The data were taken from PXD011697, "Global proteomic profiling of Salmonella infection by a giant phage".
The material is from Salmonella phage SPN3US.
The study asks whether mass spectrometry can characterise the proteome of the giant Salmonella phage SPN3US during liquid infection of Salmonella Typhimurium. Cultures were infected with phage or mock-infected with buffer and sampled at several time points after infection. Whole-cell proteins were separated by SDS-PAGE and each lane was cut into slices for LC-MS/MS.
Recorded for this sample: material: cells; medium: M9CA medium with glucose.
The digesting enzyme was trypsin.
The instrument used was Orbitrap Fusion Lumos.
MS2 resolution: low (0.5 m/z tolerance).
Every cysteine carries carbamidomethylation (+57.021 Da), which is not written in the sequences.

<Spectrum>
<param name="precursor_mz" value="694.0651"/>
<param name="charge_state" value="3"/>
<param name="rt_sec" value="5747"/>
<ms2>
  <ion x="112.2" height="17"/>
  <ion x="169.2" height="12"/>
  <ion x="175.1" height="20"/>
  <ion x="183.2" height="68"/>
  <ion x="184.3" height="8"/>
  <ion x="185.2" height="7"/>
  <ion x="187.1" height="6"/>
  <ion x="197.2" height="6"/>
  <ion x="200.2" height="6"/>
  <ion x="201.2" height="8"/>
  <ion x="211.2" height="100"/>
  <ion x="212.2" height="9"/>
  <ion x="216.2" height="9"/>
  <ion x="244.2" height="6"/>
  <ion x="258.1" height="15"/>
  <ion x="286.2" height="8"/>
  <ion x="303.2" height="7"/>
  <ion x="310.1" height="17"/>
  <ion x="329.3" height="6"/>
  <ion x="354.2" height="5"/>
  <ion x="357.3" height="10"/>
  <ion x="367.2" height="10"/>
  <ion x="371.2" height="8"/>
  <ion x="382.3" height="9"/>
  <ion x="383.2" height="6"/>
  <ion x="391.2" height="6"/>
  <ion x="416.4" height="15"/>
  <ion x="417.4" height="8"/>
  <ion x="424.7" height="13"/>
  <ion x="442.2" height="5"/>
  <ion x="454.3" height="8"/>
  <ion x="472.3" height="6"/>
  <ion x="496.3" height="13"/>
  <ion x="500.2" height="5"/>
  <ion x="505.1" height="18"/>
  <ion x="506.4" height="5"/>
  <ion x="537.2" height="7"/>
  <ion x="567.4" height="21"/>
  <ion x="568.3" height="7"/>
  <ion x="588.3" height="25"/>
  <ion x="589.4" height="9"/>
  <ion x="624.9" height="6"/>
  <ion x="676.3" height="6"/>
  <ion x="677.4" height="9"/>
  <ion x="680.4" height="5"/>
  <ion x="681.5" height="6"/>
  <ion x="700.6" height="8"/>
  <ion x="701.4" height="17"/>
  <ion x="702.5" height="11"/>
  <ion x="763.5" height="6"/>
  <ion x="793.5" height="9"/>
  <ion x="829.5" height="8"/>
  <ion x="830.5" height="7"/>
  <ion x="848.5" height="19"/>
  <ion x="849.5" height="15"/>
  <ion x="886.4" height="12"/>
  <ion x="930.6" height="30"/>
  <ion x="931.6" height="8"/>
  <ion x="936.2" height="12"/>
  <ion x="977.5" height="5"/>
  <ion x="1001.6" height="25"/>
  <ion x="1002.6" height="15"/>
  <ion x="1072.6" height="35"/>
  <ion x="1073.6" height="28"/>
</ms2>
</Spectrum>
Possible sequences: {"(+26.02)-LAVGEALTNIAATQIGDIKR": "90%"}
Modified residues: an acetaldehyde adduct on the N-terminus; Mass error: +2.2 ppm; Explained intensity: 64%; Bonds covered: 15 of 19
Peak annotations: {"211.2": "b2", "183.2": "a2", "1072.6": "y10", "930.6": "y8", "1073.6": "y10 isotope", "1001.6": "y9", "588.3": "y5", "567.4": "b6", "175.1": "y1", "848.5": "y16-H2O 2+", "505.1": "b10 2+", "310.1": "b3", "701.4": "y6", "1002.6": "y9 isotope", "416.4": "y3", "496.3": "b5", "886.4": "y17 2+", "367.2": "b4", "589.4": "y5 isotope", "931.6": "y8 isotope", "286.2": "y2-NH3", "829.5": "y7", "568.3": "b6 isotope", "303.2": "y2", "763.5": "b8-H2O", "681.5": "b14-H2O 2+", "680.4": "b7"}